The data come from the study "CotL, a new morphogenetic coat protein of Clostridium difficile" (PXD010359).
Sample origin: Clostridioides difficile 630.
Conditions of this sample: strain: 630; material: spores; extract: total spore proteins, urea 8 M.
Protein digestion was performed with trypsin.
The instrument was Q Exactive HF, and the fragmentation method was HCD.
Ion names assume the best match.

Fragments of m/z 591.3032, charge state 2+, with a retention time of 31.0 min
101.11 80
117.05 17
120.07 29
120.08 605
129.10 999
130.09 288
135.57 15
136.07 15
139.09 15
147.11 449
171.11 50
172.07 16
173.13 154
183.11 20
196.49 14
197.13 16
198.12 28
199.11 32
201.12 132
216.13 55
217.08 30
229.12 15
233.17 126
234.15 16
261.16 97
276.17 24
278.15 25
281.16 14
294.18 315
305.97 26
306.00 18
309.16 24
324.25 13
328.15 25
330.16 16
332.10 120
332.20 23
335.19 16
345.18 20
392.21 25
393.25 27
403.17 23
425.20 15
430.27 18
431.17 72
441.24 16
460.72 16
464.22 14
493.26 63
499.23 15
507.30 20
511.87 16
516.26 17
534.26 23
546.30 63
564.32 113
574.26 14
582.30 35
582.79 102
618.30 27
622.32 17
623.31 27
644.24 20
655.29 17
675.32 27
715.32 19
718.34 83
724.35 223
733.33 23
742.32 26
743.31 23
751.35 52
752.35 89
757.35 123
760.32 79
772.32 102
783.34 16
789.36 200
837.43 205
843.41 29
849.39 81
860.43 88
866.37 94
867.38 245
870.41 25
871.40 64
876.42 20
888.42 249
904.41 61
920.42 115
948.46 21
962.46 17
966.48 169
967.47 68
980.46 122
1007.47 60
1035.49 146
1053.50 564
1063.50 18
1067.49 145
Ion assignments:
y1 +K	147.11
y2 +F	294.18
y3 +V	393.25
y4 +N	507.30
y5 +G	564.32
y6 +C[Carbamidomethyl]	724.35
y7 +L	837.43
y8 +E	966.48
y9 +S	1053.50
b2 +KS	216.13
b3 +E	345.18
b5 +LC[Carbamidomethyl]	618.30
b6 +G	675.32
b7 +N	789.36
b8 +V	888.42
b9 +F	1035.49
y1-H2O	129.10
y1-NH3	130.09
y2-H2O	276.17
y8-H2O	948.46
b2-H2O	198.12
b2-NH3	199.11
b3-NH3	328.15
b4-NH3	441.24
b7-NH3	772.32
b8-H2O	870.41
b8-NH3	871.40
a1	101.11
a8	860.43
prec-H2O²⁺	582.30
prec-NH3²⁺	582.79
internal GN	172.07
internal SE	217.08
internal C[Carbamidomethyl]GN	332.10
internal C[Carbamidomethyl]GNV	431.17
F immonium	120.08
Assignment: KSELC[Carbamidomethyl]GNVFK
Assignment confidence: 99%
Modified residues: carbamidomethylation on C5
Formula: C51H84N14O16S
Calculated monoisotopic mass: 1180.5910 Da
Mass error: +0.7 ppm
Matched intensity: 66%
Cleavages seen: 9 of 9
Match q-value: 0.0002
Observed mass: 1180.592 Da
Stretches of unproven order: none
Likely co-fragmented peptide: LSIDEETGTSK [z=2] - b2 201.12, y2 234.15, y3 335.19, y4 392.21, y5 493.26, y7 751.35, y8 866.37